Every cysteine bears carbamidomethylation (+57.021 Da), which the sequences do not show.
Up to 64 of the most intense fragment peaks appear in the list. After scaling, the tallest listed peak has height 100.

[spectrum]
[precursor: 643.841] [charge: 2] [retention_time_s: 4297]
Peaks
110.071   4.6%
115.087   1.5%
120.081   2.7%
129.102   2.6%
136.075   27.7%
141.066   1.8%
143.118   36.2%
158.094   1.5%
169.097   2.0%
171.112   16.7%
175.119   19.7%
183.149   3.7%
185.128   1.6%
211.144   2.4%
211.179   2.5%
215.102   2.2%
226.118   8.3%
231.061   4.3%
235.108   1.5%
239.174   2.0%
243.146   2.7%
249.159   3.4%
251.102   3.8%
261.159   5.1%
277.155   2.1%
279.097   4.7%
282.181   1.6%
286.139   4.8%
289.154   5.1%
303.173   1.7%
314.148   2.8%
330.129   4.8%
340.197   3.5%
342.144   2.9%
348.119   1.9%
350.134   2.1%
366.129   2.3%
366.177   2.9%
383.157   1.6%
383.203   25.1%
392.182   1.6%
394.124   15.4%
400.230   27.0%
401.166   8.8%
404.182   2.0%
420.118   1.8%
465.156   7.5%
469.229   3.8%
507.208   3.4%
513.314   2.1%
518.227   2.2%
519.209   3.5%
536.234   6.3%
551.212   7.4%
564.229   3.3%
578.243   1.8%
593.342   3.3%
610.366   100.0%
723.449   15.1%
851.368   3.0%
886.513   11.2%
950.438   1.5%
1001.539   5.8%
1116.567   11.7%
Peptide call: AVDDYIPIPQR
How sure: confident
PTMs: none
Calculated monoisotopic mass: 1285.6667 Da
Share of listed intensity explained: 81%
Bond coverage: 9 of 10
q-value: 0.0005
Fragment annotation: [(610.366, "y5"), (143.118, "a2"), (136.075, "imm(Y)"), (400.230, "y3"), (383.203, "y3-NH3"), (175.119, "y1"), (171.112, "b2"), (394.124, "int(DDY)"), (723.449, "y6"), (1116.567, "y9"), (886.513, "y7"), (401.166, "b4"), (226.118, "int(PQ)"), (536.234, "a5"), (1001.539, "y8"), (286.139, "b3"), (330.129, "int(VDD)"), (279.097, "int(DY)"), (231.061, "int(DD)"), (251.102, "int(DY-CO)"), (183.149, "int(IP-CO)"), (249.159, "int(YI-CO)"), (507.208, "int(DDYI)"), (593.342, "y5-NH3"), (564.229, "b5"), (211.144, "int(IP)"), (215.102, "int(VD)"), (513.314, "y4"), (277.155, "int(YI)"), (303.173, "y2"), (383.157, "b4-H2O"), (392.182, "int(DYI)"), (158.094, "y1-NH3")]

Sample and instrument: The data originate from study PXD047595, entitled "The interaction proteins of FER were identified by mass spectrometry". Organism of origin: Arabidopsis thaliana. The digestion used trypsin. Recorded with HCD fragmentation (instrument: Q Exactive Plus).